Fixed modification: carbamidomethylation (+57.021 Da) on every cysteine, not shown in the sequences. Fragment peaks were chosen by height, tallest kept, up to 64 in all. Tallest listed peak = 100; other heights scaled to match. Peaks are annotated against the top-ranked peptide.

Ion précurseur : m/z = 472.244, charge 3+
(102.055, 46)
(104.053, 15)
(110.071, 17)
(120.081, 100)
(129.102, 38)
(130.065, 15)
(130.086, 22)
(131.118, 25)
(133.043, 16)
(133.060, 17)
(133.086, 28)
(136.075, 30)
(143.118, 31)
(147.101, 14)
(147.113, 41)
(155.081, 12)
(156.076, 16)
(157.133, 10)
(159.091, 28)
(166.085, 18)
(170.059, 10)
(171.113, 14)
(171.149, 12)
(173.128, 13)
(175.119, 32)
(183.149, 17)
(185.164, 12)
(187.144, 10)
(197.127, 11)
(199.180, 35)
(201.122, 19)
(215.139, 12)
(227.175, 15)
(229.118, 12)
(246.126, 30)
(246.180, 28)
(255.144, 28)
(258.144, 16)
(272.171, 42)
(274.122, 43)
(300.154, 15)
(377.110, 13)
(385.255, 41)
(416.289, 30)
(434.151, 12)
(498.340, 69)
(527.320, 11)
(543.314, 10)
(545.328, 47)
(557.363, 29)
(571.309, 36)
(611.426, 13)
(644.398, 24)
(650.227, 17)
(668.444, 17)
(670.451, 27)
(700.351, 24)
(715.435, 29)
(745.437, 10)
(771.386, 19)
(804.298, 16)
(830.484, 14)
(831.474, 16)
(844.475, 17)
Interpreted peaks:
| m/z | ion |
|---|---|
| 133.043 | a1 |
| 175.119 | y1 |
| 246.126 | a2 |
| 255.144 | y2-NH3 |
| 272.171 | y2 |
| 274.122 | b2 |
| 377.110 | CTD internal |
| 385.255 | y3 |
| 434.151 | b3 |
| 498.340 | y4 |
| 571.309 | y10 2+ |
| 611.426 | y5 |
| 650.227 | b5 |
| 668.444 | y6 |
| 804.298 | b7 |
Leading candidate: CLCTDPGLLLPR (prob. 99%)
Elemental formula: C60H103N17O18S2
Theoretical neutral mass: 1413.7108 Da
Matched intensity: 28%
Bonds covered: 9 of 11
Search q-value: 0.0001
Neutral mass: 1413.710 Da

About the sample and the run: The sample material stems from Arabidopsis thaliana. Sample conditions: material: anthers; time: flower stage 12-15; genotype: wild type; extract: anti-FLAG immunoprecipitation. The digesting enzyme was trypsin. Acquired on LTQ with HCD.